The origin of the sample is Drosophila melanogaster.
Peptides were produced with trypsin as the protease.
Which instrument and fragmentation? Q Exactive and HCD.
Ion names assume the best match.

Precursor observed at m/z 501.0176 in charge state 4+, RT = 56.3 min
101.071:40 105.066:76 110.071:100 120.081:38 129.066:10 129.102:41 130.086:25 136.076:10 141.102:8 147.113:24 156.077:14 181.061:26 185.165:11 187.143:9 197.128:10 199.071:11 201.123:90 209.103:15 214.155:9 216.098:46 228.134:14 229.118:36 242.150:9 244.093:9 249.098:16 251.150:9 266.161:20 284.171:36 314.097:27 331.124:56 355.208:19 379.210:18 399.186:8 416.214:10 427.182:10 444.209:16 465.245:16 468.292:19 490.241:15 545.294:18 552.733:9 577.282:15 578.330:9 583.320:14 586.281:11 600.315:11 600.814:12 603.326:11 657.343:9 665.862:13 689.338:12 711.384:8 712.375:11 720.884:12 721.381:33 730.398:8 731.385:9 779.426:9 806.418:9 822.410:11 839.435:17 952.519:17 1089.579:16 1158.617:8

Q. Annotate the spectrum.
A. 101.07 (imm(Q)), 110.07 (imm(H)), 129.10 (y1-H2O), 130.09 (y1-NH3), 147.11 (y1), 199.07 (b2-NH3), 201.12 (int(DL-CO)), 209.10 (int(AH)), 214.16 (int(QL-CO)), 216.10 (b2), 228.13 (int(VQ)), 229.12 (int(DL)), 242.15 (int(QL)), 244.09 (int(QD)), 251.15 (int(HL)), 266.16 (y2-H2O), 284.17 (y2), 314.10 (b3-NH3), 331.12 (b3), 355.21 (y3), 379.21 (int(LQH)), 416.21 (a4), 427.18 (b4-NH3), 444.21 (b4), 468.29 (y4), 545.29 (y9++), 583.32 (y5), 600.32 (y10-H2O++), 600.81 (y10-NH3++), 665.86 (y11++), 711.38 (y6), 720.88 (y12-H2O++), 721.38 (y12-NH3++), 779.43 (y13++), 822.41 (y7-NH3), 839.44 (y7), 952.52 (y8), 1089.58 (y9)

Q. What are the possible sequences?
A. SQDLVQLQHLQQDLAHK
Confidence: almost certain
Other contenders: none close

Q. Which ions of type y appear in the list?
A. y1, y2, y3, y4, y5, y6, y7, y8, y9, y11 and y13.

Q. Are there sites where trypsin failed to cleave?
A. Zero missed sites.

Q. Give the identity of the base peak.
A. The m/z 110.071 peak is imm(H), meaning the immonium ion of histidine.

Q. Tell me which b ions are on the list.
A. b2, b3 and b4.